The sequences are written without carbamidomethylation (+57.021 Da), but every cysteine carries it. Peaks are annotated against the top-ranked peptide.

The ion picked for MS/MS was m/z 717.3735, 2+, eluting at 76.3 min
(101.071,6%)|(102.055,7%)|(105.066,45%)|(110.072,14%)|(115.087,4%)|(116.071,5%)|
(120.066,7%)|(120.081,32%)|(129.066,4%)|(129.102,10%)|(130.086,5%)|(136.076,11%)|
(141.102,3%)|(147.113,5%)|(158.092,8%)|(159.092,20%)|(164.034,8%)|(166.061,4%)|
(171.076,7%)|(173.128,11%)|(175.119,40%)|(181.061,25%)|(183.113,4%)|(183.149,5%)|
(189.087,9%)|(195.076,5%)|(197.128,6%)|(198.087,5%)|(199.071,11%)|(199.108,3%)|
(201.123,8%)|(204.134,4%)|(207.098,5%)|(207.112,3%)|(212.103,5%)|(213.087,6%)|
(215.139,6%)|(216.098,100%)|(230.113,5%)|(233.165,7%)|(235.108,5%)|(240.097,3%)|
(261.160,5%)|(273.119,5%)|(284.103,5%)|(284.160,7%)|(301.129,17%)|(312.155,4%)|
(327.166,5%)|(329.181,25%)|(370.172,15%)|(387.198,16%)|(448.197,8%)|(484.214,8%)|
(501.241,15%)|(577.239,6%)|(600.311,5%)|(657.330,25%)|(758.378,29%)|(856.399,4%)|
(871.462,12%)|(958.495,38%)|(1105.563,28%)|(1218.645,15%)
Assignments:
- immonium Q, 101.071
- immonium F, 120.081
- y1-NH3, 158.092
- internal SL-CO, 173.128
- y1, 175.119
- internal SL-H2O, 183.113
- internal LT-H2O, 197.128
- b2-H2O, 198.087
- b2-NH3, 199.071
- internal SL, 201.123
- internal FS-CO, 207.112
- internal NP, 212.103
- internal PD, 213.087
- internal LT, 215.139
- b2, 216.098
- internal LF-CO, 233.165
- internal FS, 235.108
- internal LF, 261.160
- y2-NH3, 273.119
- b3-NH3, 312.155
- b3, 329.181
- y3-NH3, 370.172
- y3, 387.198
- y4-NH3, 484.214
- y4, 501.241
- y5, 600.311
- y6, 657.330
- y7, 758.378
- y8, 871.462
- y9, 958.495
- y10, 1105.563
- y11, 1218.645
Sequence: SQLFSLTGVNPDR
Chance of being right: 0.99
Competing matches: none
Mods: none
Molecular formula: C62H100N18O21
Precursor mass error: +1.0 ppm
Intensity explained: 65%
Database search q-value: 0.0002
Measured neutral mass: 1432.732 Da
Order taken from the database: S1-Q2, P11-D12

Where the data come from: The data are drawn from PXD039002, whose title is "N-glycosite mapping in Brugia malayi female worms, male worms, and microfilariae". The analysed material came from Brugia malayi. Conditions of this sample: material: microfilariae; time: microfilariae; treatment: PNGase F deglycosylation in 18O water; extract: total tryptic peptides (no enrichment). The sample was digested using trypsin. Spectra were acquired by HCD fragmentation; the instrument was Q Exactive.